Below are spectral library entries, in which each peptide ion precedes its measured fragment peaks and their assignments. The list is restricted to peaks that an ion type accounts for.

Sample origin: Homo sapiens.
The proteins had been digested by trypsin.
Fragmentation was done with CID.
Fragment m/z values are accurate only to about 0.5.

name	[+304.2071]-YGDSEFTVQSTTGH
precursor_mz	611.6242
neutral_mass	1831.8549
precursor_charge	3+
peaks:
* 213.12 = 3 "y2"
* 314.15 = 15 "y3"
* 365.23 = 5 "y7^2+"
* 415.20 = 21 "y4"
* 415.73 = 5 "y8^2+"
* 480.26 = 5 "y9-H2O^2+"
* 489.18 = 9 "y9^2+"
* 502.19 = 44 "y5"
* 543.73 = 17 "b7-H2O^2+"
* 552.75 = 29 "b7^2+"
* 593.26 = 100 "b8-H2O^2+"
* 602.31 = 28 "b8^2+"
* 630.29 = 42 "y6"
* 631.20 = 8 "y6 isotope"
* 640.31 = 6 "b3"
* 700.81 = 5 "b10-H2O^2+"
* 709.81 = 23 "b10^2+"
* 729.34 = 17 "y7"
* 730.33 = 5 "y7 isotope"
* 751.34 = 24 "b11-H2O^2+"
* 760.26 = 10 "b11^2+"
* 801.87 = 8 "b12-H2O^2+"
* 830.41 = 15 "y8"
* 831.43 = 5 "y8 isotope"
* 856.37 = 31 "b5"
* 857.36 = 7 "b5 isotope"
* 977.42 = 4 "y9"
* 1003.48 = 7 "b6"
* 1004.41 = 5 "b6 isotope"
* 1086.49 = 5 "b7-H2O"
* 1104.52 = 6 "b7"
$$$$
Conf.: near certain

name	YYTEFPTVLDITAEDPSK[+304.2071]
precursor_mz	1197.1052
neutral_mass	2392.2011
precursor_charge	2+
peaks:
* 451.25 = 7 "y1"
* 635.42 = 100 "y3"
* 636.34 = 29 "y3 isotope"
* 686.22 = 14 "b5-H2O"
* 750.40 = 31 "y4"
* 751.43 = 16 "y4 isotope"
* 879.43 = 25 "y5"
* 880.46 = 18 "y5 isotope"
* 950.51 = 31 "y6"
* 951.52 = 17 "y6 isotope"
* 983.49 = 19 "b8-H2O"
* 984.40 = 12 "b8-H2O isotope"
* 1001.44 = 11 "b8"
* 1034.46 = 8 "y7-NH3 or y16^2+"
* 1051.54 = 56 "y7"
* 1096.56 = 9 "b9-H2O"
* 1114.49 = 10 "b9"
* 1164.63 = 22 "y8"
* 1279.67 = 33 "y9"
* 1324.68 = 9 "b11-H2O"
* 1342.70 = 7 "b11"
* 1392.75 = 52 "y10"
* 1497.72 = 8 "b13-NH3"
* 1689.91 = 45 "y13"
* 1758.82 = 9 "b15"
* 1837.91 = 8 "b16-H2O"
$$$$
Conf.: near certain